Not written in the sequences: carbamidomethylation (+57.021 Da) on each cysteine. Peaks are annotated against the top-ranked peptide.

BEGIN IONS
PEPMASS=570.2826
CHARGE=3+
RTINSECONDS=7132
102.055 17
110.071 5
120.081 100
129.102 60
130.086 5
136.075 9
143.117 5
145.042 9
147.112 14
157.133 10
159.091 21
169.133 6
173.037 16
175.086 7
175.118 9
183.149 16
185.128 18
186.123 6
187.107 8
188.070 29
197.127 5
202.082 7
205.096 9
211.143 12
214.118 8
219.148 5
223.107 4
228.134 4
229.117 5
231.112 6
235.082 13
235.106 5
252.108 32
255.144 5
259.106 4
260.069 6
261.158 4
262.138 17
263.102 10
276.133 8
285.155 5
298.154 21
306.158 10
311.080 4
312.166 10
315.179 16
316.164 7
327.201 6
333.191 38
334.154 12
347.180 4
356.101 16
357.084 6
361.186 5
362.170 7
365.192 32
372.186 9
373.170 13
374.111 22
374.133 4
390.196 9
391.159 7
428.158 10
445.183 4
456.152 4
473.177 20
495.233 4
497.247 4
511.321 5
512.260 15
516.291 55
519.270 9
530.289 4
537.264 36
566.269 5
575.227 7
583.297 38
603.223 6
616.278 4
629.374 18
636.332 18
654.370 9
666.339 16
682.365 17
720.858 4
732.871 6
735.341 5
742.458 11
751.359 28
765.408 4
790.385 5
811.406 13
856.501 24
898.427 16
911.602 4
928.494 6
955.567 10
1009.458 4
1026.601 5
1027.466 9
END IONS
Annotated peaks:
147.112  y(1)
262.138  y(2)
390.196  y(3)
537.264  y(4)
636.332  y(5)
751.359  y(6)
898.427  y(7)
1027.466  y(8)
252.108  b(2)
365.192  b(3)
512.260  b(4)
583.297  b(5)
682.365  b(6)
811.406  b(7)
129.102  y(1)-H2O
130.086  y(1)-NH3
372.186  y(3)-H2O
373.170  y(3)-NH3
1009.458  y(8)-H2O
720.858  y(12)-NH3^2+
235.082  b(2)-NH3
347.180  b(3)-H2O
495.233  b(4)-NH3
566.269  b(5)-NH3
654.370  a(6)
362.170  FDV internal
391.159  FQD internal
102.055  immonium E
110.071  immonium H
120.081  immonium F
Likeliest peptide: NHIFAVEFDVFQDK
Estimated confidence: likely
Competing matches: NHLFAVEFDVFQDK (unlikely)

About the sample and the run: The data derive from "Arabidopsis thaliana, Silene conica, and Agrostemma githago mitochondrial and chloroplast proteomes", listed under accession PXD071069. Sample conditions: organism: Arabidopsis thaliana; strain: Col-0; material: purified chloroplasts from rosette leaves; time: about 9 weeks after sowing; medium: potting mix, short day (10 h light); extract: PreOmics iST lysis, S-trap tryptic digest. Proteolysis: trypsin. Data were collected with HCD fragmentation on Q Exactive HF.